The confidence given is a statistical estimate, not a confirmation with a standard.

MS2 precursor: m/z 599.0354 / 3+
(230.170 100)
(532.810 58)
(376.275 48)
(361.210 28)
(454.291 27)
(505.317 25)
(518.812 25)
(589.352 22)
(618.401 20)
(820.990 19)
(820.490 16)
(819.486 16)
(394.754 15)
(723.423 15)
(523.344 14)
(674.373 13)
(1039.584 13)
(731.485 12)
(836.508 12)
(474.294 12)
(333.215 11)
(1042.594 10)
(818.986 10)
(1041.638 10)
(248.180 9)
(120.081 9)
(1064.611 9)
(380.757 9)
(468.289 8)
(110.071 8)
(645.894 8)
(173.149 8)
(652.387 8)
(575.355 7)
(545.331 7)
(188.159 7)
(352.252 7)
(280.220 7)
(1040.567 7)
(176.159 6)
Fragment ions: 376.275: y1+ +K(+229.16) | 505.317: y2+ +E | 618.401: y3+ +L | 731.485: y4+ +L | 394.754: b3++ +(+229.16)-K(+229.16)SN | 468.289: b4++ +F | 1064.611: b5+ +E | 532.810: b5++ | 589.352: b6++ +L | 645.894: b7++ +L | 120.081: immonium F | 230.170: cleaved tag
Shortlist: {"(+229.16)-K(+229.16)SNFELLEK(+229.16)": "very strong, 99%"}
PTMs: a TMT 6/10/11-plex tag on the N-terminus, a TMT 6/10/11-plex tag on K1 and a TMT 6/10/11-plex tag on K9
Theoretical neutral mass: 1794.0860 Da
Bond coverage: 6 of 8
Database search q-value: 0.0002
Protein: Protein-tyrosine kinase 2-beta (Ptk2b, Q9QVP9)
Protein positions: 198-206
Neutral mass: 1794.084 Da

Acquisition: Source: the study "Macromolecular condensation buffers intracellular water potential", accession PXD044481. The material is from Mus musculus. The sample: material: primary lung fibroblasts; tmt channels: control, hypoosmotic, hyperosmotic, low temperature, high temperature (duplicates) mixed in one run. The protease here was trypsin. For these measurements the instrument was Q Exactive and fragmentation was done by HCD.